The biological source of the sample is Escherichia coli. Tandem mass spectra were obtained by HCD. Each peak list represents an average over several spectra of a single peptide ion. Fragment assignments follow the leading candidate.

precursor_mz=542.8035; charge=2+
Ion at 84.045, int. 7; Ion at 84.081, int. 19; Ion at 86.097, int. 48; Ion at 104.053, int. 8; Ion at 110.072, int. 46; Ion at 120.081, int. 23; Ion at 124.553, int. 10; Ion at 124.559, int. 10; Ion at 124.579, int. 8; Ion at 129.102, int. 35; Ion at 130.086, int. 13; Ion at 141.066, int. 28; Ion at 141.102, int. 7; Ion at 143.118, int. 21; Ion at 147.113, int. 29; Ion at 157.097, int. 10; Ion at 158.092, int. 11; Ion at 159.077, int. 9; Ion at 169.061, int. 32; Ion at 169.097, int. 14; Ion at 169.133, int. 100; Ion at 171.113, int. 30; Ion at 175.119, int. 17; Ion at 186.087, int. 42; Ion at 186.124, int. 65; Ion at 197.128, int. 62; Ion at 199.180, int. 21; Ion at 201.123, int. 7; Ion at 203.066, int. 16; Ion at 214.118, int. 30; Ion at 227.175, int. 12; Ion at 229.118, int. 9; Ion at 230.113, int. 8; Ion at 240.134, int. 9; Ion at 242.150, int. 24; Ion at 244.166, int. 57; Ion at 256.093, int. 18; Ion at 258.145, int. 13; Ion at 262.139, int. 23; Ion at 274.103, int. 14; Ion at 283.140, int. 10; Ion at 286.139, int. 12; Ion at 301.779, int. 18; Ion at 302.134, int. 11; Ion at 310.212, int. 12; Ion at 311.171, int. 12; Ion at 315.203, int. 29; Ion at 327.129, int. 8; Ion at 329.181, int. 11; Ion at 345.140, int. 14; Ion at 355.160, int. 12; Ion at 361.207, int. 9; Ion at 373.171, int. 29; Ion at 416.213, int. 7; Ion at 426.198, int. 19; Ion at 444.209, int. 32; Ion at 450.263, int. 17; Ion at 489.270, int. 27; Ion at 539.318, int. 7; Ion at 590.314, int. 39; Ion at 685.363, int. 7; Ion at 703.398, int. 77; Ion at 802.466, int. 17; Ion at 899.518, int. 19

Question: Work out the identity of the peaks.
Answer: y1 = 147.11, y2 = 262.14, y3 = 361.21, y5 = 489.27, y6 = 590.31, y7 = 703.40, y8 = 802.47, y9 = 899.52, y9 2+ = 450.26, b2 = 186.09, b3 = 283.14, y1-H2O = 129.10, y1-NH3 = 130.09, b2-NH3 = 169.06, a2 = 158.09, int(TGA) = 230.11, int(AVD) = 286.14, int(PVL) = 310.21, int(NPV) = 311.17, int(TGAV) = 329.18, int(PVLTGA) = 539.32, imm(K-NH3) = 84.08, imm(L/I) = 86.10

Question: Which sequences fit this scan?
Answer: ANPVLTGAVDK
Conf.: 99%

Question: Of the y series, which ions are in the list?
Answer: y1, y2, y3, y5, y6, y7, y8 and y9.

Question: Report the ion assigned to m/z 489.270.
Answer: m/z 489.270 represents y5, namely the last 5 residues (GAVDK), charge 1+.